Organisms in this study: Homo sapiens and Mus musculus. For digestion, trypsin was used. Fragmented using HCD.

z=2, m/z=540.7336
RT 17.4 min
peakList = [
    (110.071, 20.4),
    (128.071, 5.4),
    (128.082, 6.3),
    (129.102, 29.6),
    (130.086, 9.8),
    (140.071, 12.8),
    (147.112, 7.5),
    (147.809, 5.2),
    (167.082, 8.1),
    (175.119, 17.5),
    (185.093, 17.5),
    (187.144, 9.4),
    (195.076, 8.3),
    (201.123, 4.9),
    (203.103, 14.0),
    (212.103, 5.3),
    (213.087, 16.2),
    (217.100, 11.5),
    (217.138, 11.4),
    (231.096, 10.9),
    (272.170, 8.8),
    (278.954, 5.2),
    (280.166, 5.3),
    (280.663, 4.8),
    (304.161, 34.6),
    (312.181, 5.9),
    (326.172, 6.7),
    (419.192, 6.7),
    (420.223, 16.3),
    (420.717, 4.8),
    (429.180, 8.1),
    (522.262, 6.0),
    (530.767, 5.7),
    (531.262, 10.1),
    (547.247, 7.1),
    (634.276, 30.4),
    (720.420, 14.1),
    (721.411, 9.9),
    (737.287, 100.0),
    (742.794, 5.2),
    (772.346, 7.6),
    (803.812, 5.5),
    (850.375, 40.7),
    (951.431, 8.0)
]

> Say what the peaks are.
175.119 (y1 +R), 304.161 (y2 +E), 419.192 (y3 +D), 547.247 (y4 +Q), 634.276 (y5 +S), 737.287 (y6 +C), 850.375 (y7 +I), 951.431 (y8 +T), 231.096 (b2 +ET), 213.087 (b2-H2O), 326.172 (b3-H2O), 429.180 (b4-H2O), 203.103 (a2), 217.100 (internal IC)

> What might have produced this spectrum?
ETICSQDER (prob. 99%)

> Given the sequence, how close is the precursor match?
Calculated m/z 540.7349 implies an error of -2.5 ppm.

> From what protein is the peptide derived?
Coronin-1C (Coro1c, Q9WUM4, Mus musculus), residues 453 to 461.

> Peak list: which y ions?
y1, y2, y3, y4, y5, y6, y7 and y8.